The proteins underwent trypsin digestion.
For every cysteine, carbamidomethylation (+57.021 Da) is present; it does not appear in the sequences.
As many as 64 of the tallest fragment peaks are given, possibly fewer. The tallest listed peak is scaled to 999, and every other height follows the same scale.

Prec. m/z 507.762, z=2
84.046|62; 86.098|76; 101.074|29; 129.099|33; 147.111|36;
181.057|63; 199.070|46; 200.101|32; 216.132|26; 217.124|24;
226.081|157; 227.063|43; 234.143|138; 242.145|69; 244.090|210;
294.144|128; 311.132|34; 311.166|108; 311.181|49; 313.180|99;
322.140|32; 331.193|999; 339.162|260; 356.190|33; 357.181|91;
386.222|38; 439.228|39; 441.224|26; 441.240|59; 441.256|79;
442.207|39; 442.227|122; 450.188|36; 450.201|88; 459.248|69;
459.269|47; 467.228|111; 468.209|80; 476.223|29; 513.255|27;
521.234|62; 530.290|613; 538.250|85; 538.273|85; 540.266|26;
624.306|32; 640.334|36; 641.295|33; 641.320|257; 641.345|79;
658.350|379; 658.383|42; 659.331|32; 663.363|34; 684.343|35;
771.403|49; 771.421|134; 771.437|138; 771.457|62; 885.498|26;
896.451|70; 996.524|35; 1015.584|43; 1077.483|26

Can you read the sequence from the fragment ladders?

The neutral mass calculated from the precursor m/z 507.762 and charge 2+ is 1013.509 Da.

y ions in order from the C-terminus, measured from water plus a proton (19.018):
y1 147.111: +128.093 = K
y2 234.143: +87.032 = S
y3 331.193: +97.050 = P
y4 459.248: +128.055 = Q
y5 530.290: +71.042 = A
y6 658.350: +128.060 = Q
y7 771.437: +113.087 = L/I
Subtract the last y ion from the whole peptide (MH+): 243.08 = perhaps D + Q, or E + N (order unknown)

b series (read from the N-terminus; start 1.007, a proton):
b2 244.090: +243.083 = perhaps D + Q, or E + N, or G + W (order unknown)
b3 357.181: +113.091 = L/I
b ion 684.343: +327.162 = a gap that this step does not resolve
Gap between the last b ion and the whole peptide (MH+, less water): 312.16 = a gap that this step does not resolve

The steps fix <gap 243.083>LQAQPSK, where a mass stands for residues that they leave open. L is written for L/I.

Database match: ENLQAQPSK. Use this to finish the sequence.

- EN: calculated 243.086, observed 243.083
Calculated mass 1013.514 Da; observed 1013.509 Da.

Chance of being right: 99%
Fragment ions: 147.111: y1 | 234.143: y2 | 331.193: y3 | 459.248: y4 | 530.290: y5 | 658.350: y6 | 771.437: y7 | 386.222: y7++ | 244.090: b2 | 357.181: b3 | 684.343: b6 | 216.132: y2-H2O | 313.180: y3-H2O | 441.240: y4-H2O | 442.227: y4-NH3 | 513.255: y5-NH3 | 640.334: y6-H2O | 641.320: y6-NH3 | 226.081: b2-H2O | 227.063: b2-NH3 | 339.162: b3-H2O | 467.228: b4-H2O | 468.209: b4-NH3 | 538.250: b5-H2O | 200.101: internal QA | 356.190: internal NLQ | 86.098: Imm-L/I